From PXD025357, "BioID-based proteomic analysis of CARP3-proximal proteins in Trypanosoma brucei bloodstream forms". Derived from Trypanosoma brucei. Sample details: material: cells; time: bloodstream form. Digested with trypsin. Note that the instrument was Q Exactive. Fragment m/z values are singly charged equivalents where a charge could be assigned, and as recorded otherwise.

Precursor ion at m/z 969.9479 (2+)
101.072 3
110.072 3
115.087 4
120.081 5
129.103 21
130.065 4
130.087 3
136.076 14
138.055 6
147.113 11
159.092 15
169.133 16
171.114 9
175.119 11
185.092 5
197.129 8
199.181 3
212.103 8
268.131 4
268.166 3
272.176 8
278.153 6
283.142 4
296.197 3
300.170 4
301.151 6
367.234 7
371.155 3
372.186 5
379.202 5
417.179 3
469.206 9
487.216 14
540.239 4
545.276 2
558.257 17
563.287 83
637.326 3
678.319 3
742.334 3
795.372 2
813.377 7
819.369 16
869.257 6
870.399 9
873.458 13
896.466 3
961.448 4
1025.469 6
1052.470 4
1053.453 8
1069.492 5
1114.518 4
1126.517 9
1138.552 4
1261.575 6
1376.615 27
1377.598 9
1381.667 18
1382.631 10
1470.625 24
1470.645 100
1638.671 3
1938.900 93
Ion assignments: immonium F 120.081; y1-H2O 129.103; y1-NH3 130.087; y1 147.113; y2 278.153; b3-H2O 283.142; b3 301.151; DAPS internal 371.155; b4 372.186; y3 379.202; PSTM internal 417.179; b5-H2O 469.206; b5 487.216; b6-H2O 540.239; y5-H2O 545.276; b6 558.257; y5 563.287; y6 678.319; b8 742.334; b9-H2O 795.372; b9 813.377; b10 870.399; parent-NH3²⁺ 961.448; y9-NH3 1052.470; y9 1069.492; b12 1114.518; y10 1126.517; b13 1261.575; b14 1376.615; y13 1381.667; parent 1938.900
Top candidate: KGDADAPSAGPFFDPSTMK
Confidence: secure, 99%
PTMs: none; Chemical formula: C85H127N21O29S; Error: -0.9 ppm; Matched intensity: 54%; Bonds covered: 13 of 18; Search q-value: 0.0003; From protein: Nucleoside phosphorylase, putative (Tb08.29H22.830, Q57VZ2); Species: Trypanosoma brucei; Observed mass: 1937.881 Da; Stretches of unproven order: K1-D3, P7-S8, P11-F12, P15-S16